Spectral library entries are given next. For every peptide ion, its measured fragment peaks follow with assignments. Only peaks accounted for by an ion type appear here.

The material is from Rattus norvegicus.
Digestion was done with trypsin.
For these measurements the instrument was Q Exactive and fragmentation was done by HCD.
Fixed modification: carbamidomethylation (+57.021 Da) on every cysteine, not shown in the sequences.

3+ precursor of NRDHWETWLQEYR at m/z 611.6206
(159.092,1.00) W immonium
(175.119,0.30) y1
(338.185,0.23) y2
(355.165,0.10) b5^2+
(419.680,0.10) b6^2+
(461.200,0.10) b7-H2O^2+
(467.224,0.09) y3
(523.236,0.61) b4
(595.282,0.41) y4
(708.367,0.36) y5
(838.355,0.13) b6
(894.442,0.24) y6
(995.493,0.34) y7
(1124.524,0.17) y8
Confidence: 99%

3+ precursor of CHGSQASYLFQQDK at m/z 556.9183
(147.114,0.27) y1
(298.097,0.34) b2
(373.172,0.25) y3-NH3
(390.202,0.23) y3
(500.249,0.24) y4-H2O
(501.237,0.41) y4-NH3
(518.257,0.28) y4
(570.214,0.30) b5
(641.248,0.25) b6
(665.321,1.00) y5
(710.272,0.42) b7-H2O
(728.283,0.38) b7
(778.414,0.48) y6
(873.321,0.24) b8-H2O
(891.341,0.25) b8
Confidence: 99%

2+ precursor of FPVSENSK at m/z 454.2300
(147.113,1.00) y1
(217.134,0.20) a2
(380.696,0.31) y7^2+
(564.262,0.59) y5
(663.330,0.49) y6
(760.380,0.27) y7
Confidence: 85%